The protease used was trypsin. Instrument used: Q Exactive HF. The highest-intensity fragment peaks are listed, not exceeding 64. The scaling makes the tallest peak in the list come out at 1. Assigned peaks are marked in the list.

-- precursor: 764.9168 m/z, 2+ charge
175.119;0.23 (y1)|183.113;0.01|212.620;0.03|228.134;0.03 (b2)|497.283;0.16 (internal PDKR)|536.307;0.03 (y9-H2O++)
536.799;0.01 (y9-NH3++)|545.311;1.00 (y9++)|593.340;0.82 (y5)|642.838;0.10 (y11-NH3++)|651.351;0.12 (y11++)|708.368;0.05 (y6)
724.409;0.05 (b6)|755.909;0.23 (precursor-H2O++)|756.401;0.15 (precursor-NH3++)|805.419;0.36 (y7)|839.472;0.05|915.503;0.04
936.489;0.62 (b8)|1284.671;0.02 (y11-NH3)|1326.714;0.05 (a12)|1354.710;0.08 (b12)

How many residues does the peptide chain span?
Length: 13 residues.

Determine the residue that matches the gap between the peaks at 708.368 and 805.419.
gap=97.051; residue=proline (P); residue mass=97.053

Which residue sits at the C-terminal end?
Arginine, written R.

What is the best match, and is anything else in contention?
LNPDKRPN[+0.9840]SFLAR
Probability correct: 99%

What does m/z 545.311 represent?
The peak at m/z 545.311 is the ion y9++, which here means the last 9 residues (KRPNSFLAR), charge 2+.

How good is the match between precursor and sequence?
Error in ppm: +2.1 (calculated m/z 764.9152).

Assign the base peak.
m/z 545.311 corresponds to y9++, i.e. the last 9 residues (KRPNSFLAR), charge 2+.

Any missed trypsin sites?
1, after K5.